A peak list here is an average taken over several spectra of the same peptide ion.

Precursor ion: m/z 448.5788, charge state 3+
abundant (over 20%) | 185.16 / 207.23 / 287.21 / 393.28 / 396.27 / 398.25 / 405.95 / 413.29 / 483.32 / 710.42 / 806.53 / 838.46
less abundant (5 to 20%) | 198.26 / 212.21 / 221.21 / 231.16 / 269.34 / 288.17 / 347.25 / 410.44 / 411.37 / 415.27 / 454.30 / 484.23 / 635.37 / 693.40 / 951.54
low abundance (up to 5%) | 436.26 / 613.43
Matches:
1. RFHPGDQIVFK: highly likely
Modifications: none
Chemical formula: C63H94N18O15
Monoisotopic mass: 1342.7146 Da
Backbone bonds with an ion: 5 of 10
Stretches of unproven order: R1-H3, G5-D6, V9-K11
Peak assignments: [(221.21, "b3^2"), (287.21, "b2-NH3"), (393.28, "y3"), (413.29, "a3"), (693.40, "b6-NH3"), (710.42, "b6"), (806.53, "y7"), (838.46, "b7"), (951.54, "b8")]

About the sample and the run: The sample was taken from Zea mays. The technique used to fragment the peptides was HCD. Fragment tolerance: 0.5 m/z.